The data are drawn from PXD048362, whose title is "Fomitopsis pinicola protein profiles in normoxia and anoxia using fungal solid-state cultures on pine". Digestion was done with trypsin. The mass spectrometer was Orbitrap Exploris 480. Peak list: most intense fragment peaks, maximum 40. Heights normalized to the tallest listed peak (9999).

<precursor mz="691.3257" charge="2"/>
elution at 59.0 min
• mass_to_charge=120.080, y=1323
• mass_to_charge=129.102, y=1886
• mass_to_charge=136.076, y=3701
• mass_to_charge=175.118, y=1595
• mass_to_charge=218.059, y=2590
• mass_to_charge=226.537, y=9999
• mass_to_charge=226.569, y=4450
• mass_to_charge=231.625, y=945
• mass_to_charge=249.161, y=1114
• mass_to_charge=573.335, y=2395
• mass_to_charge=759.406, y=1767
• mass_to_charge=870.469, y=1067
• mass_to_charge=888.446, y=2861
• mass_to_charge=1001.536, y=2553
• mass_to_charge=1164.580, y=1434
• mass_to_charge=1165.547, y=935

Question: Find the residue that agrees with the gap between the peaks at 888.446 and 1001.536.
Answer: A residue mass of 113.084, that of leucine or isoleucine (L/I), matches the observed gap of 113.090.

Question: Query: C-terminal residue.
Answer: It is arginine (R).

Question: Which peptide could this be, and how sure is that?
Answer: GC(+57.02)YLEADAVLDR
Confidence in the match: very strong

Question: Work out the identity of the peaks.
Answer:
| m/z | ion |
|---|---|
| 136.08 | Y immonium |
| 175.12 | y1 |
| 218.06 | b2 |
| 573.34 | y5 |
| 759.41 | y7 |
| 888.45 | y8 |
| 1001.54 | y9 |
| 1164.58 | y10 |